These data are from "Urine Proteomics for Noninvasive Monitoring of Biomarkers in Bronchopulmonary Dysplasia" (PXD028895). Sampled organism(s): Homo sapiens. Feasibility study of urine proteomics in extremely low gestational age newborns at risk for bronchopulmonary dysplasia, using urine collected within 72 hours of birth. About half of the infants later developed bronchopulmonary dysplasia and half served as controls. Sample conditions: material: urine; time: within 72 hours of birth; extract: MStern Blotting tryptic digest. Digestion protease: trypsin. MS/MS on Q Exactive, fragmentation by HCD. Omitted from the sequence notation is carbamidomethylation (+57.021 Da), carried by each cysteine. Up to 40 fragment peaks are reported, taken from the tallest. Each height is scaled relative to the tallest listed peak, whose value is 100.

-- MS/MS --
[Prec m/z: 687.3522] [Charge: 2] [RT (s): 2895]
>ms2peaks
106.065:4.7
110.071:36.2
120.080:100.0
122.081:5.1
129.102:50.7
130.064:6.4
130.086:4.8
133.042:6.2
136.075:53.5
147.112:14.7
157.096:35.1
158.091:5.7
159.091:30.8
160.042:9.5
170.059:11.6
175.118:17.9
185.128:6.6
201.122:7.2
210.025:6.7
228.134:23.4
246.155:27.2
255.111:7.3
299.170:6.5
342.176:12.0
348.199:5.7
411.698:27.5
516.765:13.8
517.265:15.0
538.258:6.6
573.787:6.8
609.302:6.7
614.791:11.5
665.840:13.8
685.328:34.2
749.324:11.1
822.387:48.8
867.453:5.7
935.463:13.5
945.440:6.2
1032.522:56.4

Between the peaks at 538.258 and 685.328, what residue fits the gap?
Here the gap is 147.070, a match for phenylalanine (F) with its residue mass of 147.068.

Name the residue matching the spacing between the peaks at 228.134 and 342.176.
They sit 114.042 apart, and that matches asparagine (N) (residue mass 114.043).

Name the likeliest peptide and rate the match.
[Carbamyl]-LANPLHFYEAR
Chance of being right: 0.90

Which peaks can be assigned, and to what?
175.118 → y1
246.155 → y2
538.258 → y4
685.328 → y5
822.387 → y6
411.698 → y6++
935.463 → y7
1032.522 → y8
516.765 → y8++
573.787 → y9++
609.302 → y10++
157.096 → b1
228.134 → b2
342.176 → b3
158.091 → y1-NH3
129.102 → a1
348.199 → PLH internal
110.071 → H immonium
120.080 → F immonium
136.075 → Y immonium
517.265 → y8++ iso1

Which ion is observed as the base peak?
The ion observed at m/z 120.080 is F immonium. It represents the immonium ion of phenylalanine.